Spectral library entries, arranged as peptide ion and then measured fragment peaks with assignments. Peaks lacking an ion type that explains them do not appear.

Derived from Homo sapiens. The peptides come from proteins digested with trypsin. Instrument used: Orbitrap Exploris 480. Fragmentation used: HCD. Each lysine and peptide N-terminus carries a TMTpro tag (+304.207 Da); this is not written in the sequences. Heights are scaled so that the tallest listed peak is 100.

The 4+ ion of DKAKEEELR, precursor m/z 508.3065
112.087 12 imm. R-NH3
158.093 23 y1-NH3
175.119 100 y1
271.176 9 y2-NH3
288.203 89 y2
305.215 49 intact tag
417.246 17 y3
420.242 17 b1
426.778 5 b2(2+)
452.632 7 b4(3+)
495.649 5 b5(3+)
546.288 24 y4
581.675 7 b7(3+)
675.330 7 y5
P(correct): 99%